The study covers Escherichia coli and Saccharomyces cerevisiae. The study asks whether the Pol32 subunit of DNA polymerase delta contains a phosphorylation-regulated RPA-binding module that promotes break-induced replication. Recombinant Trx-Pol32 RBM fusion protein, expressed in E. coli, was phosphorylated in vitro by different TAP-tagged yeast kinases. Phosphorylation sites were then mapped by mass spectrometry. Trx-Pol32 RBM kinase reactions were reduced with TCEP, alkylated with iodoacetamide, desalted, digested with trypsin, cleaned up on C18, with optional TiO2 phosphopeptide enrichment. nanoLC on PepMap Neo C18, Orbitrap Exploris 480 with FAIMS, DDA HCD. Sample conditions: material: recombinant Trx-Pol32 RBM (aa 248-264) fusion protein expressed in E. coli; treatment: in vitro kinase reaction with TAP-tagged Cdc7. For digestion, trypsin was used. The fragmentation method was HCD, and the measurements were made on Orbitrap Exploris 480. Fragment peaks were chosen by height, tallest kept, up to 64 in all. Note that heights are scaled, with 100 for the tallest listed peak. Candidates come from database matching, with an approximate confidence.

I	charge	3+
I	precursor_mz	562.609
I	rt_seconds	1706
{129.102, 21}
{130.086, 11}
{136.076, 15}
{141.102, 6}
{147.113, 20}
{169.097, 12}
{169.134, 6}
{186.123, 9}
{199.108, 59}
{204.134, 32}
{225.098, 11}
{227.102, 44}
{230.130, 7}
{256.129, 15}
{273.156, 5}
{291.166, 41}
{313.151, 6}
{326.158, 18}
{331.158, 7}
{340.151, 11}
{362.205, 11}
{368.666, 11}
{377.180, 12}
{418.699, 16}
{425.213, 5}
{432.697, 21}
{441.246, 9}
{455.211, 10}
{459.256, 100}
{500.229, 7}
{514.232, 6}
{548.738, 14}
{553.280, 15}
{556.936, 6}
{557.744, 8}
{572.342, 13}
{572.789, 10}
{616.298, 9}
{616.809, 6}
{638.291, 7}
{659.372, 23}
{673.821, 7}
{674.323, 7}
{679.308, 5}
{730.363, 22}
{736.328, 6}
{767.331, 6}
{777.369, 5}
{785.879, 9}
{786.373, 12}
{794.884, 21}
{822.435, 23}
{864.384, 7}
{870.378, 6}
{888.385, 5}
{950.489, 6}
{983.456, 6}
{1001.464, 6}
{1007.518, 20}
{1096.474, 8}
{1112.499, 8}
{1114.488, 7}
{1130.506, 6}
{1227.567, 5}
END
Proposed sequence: PELDSHGQYSLPASGK
Certainty: 99%
Modified residues: none
Formula: C73H112N20O26
Explained intensity: 83%
Cleavages seen: 15 of 15
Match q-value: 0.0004
Source protein: Inhibitor of g-type lysozyme (pliG, P76002)
Organism: Escherichia coli
Measured neutral mass: 1684.805 Da
Peptide ends: one end was not made by the enzyme
Order taken from the database: none
Matched peaks: 129.102 = y1-H2O | 130.086 = y1-NH3 | 136.076 = Imm-Y | 141.102 = internal PA-CO | 147.113 = y1 | 169.097 = internal PA | 186.123 = y2-H2O | 199.108 = a2 | 204.134 = y2 | 225.098 = internal SH | 227.102 = b2 | 230.130 = y5(2+) | 256.129 = internal PAS | 273.156 = y3-H2O | 291.166 = y3 | 313.151 = internal PASG | 340.151 = b6(2+) | 362.205 = y4 | 368.666 = b7(2+) | 432.697 = b8(2+) | 441.246 = y5-H2O | 455.211 = b4 | 459.256 = y5 | 514.232 = b9(2+) | 548.738 = b10-H2O(2+) | 556.936 = precursor-NH3(3+) | 557.744 = b10(2+) | 572.342 = y6 | 572.789 = y11(2+) | 616.298 = y12(2+) | 659.372 = y7 | 673.821 = y13(2+) | 674.323 = y13(2+) M+1 | 679.308 = b6 | 730.363 = y14(2+) | 736.328 = b7 | 785.879 = y15-H2O(2+) | 786.373 = y15-NH3(2+) | 794.884 = y15(2+) | 822.435 = y8 | 864.384 = b8 | 950.489 = y9 | 1007.518 = y10 | 1096.474 = b10-H2O | 1114.488 = b10 | 1227.567 = b11